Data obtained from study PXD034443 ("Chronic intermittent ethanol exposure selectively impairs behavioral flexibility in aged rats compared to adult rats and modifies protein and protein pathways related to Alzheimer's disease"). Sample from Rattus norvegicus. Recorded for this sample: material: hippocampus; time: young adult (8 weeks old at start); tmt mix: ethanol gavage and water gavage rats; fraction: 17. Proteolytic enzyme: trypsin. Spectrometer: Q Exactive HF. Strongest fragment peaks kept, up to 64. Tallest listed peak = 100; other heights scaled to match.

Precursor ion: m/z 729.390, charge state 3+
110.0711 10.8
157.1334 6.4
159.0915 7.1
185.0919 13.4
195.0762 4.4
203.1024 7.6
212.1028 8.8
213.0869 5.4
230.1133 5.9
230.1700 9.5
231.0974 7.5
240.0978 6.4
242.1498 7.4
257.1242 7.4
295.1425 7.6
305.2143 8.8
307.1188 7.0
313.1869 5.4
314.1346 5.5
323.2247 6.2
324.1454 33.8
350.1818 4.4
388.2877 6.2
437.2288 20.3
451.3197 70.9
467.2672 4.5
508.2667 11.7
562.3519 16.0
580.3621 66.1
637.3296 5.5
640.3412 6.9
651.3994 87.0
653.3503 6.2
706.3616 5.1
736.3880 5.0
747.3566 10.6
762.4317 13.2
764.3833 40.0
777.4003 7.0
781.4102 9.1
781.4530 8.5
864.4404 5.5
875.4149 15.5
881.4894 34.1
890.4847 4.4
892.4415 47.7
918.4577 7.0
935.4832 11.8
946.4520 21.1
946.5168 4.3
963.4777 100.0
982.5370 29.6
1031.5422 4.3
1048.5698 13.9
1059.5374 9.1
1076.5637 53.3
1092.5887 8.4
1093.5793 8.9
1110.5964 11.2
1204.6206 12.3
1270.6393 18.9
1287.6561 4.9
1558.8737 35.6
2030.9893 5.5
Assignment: WHLAQQQAIQTTEAEK(+304.21)
Estimated probability: 0.99
Modifications: a TMTpro tag on K16; Calculated mass: 2185.1452 Da; Protein: Switching B-cell complex subunit SWAP70 (Swap70, D3ZRE7); Observed mass: 2185.148 Da
Interpreted peaks:
451.32  y1
580.36  y2
651.40  y3
881.49  y5
982.54  y6
1110.60  y7
324.15  b2
437.23  b3
508.27  b4
764.38  b6
892.44  b7
963.48  b8
1076.56  b9
1204.62  b10
562.35  y2-H2O
762.43  y4-H2O
1092.59  y7-H2O
747.36  b6-NH3
875.41  b7-NH3
946.45  b8-NH3
1059.54  b9-NH3
1287.66  b11-H2O
736.39  a6
935.48  a8
1048.57  a9
1093.58  precursor^2+
185.09  int TT-H2O
203.10  int TT
212.10  int QT-H2O
213.09  int TE-H2O
230.11  int QT
231.10  int TE
242.15  int IQ
257.12  int QQ
313.19  int LAQ
110.07  immonium H
159.09  immonium W
305.21  tag ion